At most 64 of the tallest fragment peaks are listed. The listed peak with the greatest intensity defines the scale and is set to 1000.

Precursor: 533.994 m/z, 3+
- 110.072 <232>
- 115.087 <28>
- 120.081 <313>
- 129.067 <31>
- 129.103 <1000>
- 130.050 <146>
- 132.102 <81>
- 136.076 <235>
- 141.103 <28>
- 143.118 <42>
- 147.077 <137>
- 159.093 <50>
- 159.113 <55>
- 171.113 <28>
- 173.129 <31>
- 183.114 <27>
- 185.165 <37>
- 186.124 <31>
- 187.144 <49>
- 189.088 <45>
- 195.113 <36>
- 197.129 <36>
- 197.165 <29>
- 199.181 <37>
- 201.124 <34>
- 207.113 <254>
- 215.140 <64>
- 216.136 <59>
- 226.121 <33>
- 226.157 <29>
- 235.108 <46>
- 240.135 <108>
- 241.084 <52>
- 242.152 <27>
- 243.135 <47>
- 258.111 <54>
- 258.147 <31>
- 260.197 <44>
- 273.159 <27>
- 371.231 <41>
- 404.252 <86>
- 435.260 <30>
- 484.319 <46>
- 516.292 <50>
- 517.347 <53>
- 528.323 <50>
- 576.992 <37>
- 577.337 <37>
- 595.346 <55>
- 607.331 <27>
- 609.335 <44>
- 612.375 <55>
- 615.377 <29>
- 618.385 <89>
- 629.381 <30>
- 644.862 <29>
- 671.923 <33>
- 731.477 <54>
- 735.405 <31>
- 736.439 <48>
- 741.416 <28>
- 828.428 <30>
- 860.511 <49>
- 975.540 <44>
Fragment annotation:
132.102 y1
240.135 b2-H2O
258.147 b2
260.197 y2
371.231 b3
404.252 y4
435.260 b7++
484.319 b4
528.323 precursor-NH3+++
595.346 b5-NH3
612.375 b5
615.377 y11++
618.385 y6
671.923 y12++
731.477 y7
736.439 y13++
860.511 y8
Proposed peptide: KELIQKELTIGSKL
Confidence: confident, 99%
Elemental formula: C72H130N18O22 | Intensity explained: 19% | Backbone bonds with an ion: 11 of 13 | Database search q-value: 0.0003 | Protein: Protein S100-A6 (S100A6, P06703) | Position in protein: 35-48 | Neutral mass: 1598.960 Da

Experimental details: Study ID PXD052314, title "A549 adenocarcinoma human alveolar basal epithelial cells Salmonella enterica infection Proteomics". Organisms in this study: Escherichia coli and Homo sapiens. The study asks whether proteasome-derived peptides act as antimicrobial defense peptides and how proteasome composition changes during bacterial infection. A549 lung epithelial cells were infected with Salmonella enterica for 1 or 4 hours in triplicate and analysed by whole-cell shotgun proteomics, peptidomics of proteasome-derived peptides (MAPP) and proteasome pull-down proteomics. Conditions of this sample: strain: A549; material: cells. No protease was added before measurement. The peptide ions were fragmented by HCD; the mass spectrometer was Orbitrap Exploris 480.